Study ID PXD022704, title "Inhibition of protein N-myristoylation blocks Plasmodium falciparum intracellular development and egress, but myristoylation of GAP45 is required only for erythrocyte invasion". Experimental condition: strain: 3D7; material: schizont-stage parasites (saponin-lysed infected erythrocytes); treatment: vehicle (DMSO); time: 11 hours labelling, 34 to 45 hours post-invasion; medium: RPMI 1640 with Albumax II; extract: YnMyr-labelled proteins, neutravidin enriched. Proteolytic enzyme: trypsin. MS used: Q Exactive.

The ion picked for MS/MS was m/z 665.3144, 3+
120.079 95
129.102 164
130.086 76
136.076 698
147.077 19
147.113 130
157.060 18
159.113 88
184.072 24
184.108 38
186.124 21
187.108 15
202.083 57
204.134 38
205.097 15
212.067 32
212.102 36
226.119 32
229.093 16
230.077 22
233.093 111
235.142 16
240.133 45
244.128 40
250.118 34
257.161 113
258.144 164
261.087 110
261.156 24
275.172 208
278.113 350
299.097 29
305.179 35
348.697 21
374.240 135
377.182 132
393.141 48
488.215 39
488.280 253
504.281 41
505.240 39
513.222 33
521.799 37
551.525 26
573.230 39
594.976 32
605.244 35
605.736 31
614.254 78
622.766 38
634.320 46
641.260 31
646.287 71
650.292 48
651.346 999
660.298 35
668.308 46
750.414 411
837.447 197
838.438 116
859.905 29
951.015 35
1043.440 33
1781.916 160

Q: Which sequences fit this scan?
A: YNN[Deamidated]KFSSSNNSVYNVQK, probable, 95%

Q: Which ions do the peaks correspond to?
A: 120.079: immonium F; 129.102: y1-H2O; 130.086: y1-NH3; 136.076: immonium Y; 147.113: y1; 159.113: internal SV-CO; 184.072: internal SN-H2O; 187.108: internal SV; 202.083: internal SN; 229.093: internal NN; 230.077: internal NN[Deamidated]; 244.128: internal N[Deamidated]K; 250.118: a2; 257.161: y2-H2O; 258.144: y2-NH3; 261.087: b2-NH3; 275.172: y2; 278.113: b2; 374.240: y3; 377.182: internal VYN; 393.141: b3; 488.280: y4; 505.240: internal NN[Deamidated]KF; 513.222: b9-H2O++; 614.254: b11-NH3++; 622.766: b11++; 634.320: y5-NH3; 650.292: b5-H2O; 651.346: y5; 668.308: b5; 750.414: y6; 837.447: y7; 1043.440: b9

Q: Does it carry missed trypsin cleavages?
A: 1 in total, after K4.

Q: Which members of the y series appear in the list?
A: y1, y2, y3, y4, y5, y6 and y7.

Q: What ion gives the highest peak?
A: The annotation at m/z 651.346 is y5, which stands for the last 5 residues (YNVQK), charge 1+.

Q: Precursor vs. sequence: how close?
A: theoretical_mz=665.3132; error=+1.8 ppm.